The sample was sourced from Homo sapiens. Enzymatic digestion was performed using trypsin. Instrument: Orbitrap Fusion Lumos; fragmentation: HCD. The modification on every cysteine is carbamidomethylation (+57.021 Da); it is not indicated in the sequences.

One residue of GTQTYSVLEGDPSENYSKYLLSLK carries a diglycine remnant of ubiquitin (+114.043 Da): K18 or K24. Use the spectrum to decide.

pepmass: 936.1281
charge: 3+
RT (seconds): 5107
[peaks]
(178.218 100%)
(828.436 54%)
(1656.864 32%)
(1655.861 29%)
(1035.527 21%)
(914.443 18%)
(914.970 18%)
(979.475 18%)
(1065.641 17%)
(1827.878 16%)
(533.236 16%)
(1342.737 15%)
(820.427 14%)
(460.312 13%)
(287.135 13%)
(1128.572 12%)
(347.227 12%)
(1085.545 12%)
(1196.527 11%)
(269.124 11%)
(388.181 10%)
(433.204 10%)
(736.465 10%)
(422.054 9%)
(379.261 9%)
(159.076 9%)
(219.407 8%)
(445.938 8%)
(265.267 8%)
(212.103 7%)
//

ion(s): y_3+ at 347.227, y_4+ at 460.312 and y_6+ at 736.465 | fits: K18 | does not fit: K24. The modification is assigned to K18: GTQTYSVLEGDPSENYSK(gg)YLLSLK.

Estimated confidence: almost certain
Fragment matches: {"159.076": "b_2+", "269.124": "b_3-H2O+", "287.135": "b_3+", "347.227": "y_3+", "388.181": "b_4+", "460.312": "y_4+", "533.236": "b_5-H2O+", "736.465": "y_6+", "828.436": "y_13++", "979.475": "b_9+", "1035.527": "y_17++", "1065.641": "y_8+", "1128.572": "y_19++", "1342.737": "y_10+", "1655.861": "y_13+", "1656.864": "y_13+ 13C"}